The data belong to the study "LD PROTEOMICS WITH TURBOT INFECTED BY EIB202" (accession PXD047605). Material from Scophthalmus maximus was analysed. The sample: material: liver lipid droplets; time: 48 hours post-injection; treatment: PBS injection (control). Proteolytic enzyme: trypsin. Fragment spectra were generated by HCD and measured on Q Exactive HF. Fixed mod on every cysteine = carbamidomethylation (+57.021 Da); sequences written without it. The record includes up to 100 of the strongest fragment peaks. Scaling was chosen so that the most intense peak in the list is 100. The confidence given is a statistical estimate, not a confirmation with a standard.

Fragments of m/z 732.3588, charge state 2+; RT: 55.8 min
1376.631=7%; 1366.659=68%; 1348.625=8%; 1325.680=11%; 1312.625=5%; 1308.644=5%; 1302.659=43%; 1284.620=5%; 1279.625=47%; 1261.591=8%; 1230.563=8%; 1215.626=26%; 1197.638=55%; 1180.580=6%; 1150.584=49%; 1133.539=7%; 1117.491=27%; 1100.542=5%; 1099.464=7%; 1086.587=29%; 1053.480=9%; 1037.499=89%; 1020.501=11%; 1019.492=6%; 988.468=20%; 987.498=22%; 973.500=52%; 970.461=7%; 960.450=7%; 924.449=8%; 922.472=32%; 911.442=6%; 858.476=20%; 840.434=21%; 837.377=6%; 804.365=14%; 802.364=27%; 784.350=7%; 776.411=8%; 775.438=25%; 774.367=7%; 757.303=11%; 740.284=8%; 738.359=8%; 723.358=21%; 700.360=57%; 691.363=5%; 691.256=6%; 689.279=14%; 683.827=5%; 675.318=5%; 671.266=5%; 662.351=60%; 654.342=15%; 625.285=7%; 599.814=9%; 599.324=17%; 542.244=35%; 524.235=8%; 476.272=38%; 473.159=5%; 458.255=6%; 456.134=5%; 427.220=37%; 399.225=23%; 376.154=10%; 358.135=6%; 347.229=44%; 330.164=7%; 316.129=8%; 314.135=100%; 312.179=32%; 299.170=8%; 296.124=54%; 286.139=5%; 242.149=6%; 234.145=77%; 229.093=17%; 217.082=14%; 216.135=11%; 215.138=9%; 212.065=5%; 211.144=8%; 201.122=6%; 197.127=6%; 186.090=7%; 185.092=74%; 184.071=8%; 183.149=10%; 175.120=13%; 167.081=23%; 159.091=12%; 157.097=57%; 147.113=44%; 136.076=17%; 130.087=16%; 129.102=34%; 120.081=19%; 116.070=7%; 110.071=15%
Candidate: PSEIDM[Oxidation]IWELSK [0.99]
Mods: oxidation on M6
Elemental formula: C65H102N14O22S
Calculated monoisotopic mass: 1462.7014 Da
Explained intensity: 73%
Bond coverage: 11 of 11
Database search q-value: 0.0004
Residues whose order the peaks leave open: none
Peak labels: 147.113 -> y1 | 234.145 -> y2 | 347.229 -> y3 | 476.272 -> y4 | 662.351 -> y5 | 775.438 -> y6 | 922.472 -> y7 | 1037.499 -> y8 | 1150.584 -> y9 | 1279.625 -> y10 | 1366.659 -> y11 | 683.827 -> y11²⁺ | 185.092 -> b2 | 314.135 -> b3 | 427.220 -> b4 | 542.244 -> b5 | 689.279 -> b6 | 802.364 -> b7 | 1117.491 -> b9 | 1230.563 -> b10 | 129.102 -> y1-H2O | 130.087 -> y1-NH3 | 216.135 -> y2-H2O | 858.476 -> y7-CH4SO | 973.500 -> y8-CH4SO | 1019.492 -> y8-H2O | 1086.587 -> y9-CH4SO | 1215.626 -> y10-CH4SO | 1302.659 -> y11-CH4SO | 675.318 -> y11-NH3²⁺ | 167.081 -> b2-H2O | 296.124 -> b3-H2O | 524.235 -> b5-H2O | 625.285 -> b6-CH4SO | 671.266 -> b6-H2O | 784.350 -> b7-H2O | 924.449 -> b8-CH4SO | 157.097 -> a2 | 286.139 -> a3 | 399.225 -> a4 | 774.367 -> a7 | 700.360 -> precursor-CH4SO²⁺ | 723.358 -> precursor-H2O²⁺ | 201.122 -> int(LS) | 217.082 -> int(SE) | 316.129 -> int(WE) | 330.164 -> int(SEI) | 376.154 -> int(IDM[Oxidation]) | 159.091 -> W immonium